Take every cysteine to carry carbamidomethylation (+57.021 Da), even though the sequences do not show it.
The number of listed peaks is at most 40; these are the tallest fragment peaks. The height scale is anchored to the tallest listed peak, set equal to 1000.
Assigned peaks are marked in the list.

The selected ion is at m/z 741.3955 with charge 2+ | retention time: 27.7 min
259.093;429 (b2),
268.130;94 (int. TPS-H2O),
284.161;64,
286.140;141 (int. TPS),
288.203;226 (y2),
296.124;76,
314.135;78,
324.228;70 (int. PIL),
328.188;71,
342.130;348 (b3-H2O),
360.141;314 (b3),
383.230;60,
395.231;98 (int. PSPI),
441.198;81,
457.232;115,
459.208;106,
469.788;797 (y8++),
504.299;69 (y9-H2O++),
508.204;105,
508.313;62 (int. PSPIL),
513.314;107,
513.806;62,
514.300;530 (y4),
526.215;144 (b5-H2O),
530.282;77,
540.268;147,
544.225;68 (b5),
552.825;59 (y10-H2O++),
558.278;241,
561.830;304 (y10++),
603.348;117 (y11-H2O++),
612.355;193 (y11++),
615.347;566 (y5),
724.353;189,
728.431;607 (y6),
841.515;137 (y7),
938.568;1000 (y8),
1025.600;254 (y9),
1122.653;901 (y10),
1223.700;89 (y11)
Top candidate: EETPSPILTPELR (prob. 99%)
Theoretical neutral mass: 1480.7773 Da | Precursor error: -0.6 ppm | Intensity explained: 83% | Backbone bonds with an ion: 9 of 12 | From protein: Propionyl-CoA carboxylase, alpha subunit (pccA, Q1DDA2) | Peptide ends: one end was not made by the enzyme | Order not fixed by the main ion series: P10-E11, L12-R13

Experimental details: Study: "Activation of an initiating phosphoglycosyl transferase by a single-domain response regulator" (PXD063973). Species of origin: Myxococcus xanthus DK 1622. enzyme=trypsin. Acquisition: HCD on Orbitrap Exploris 480.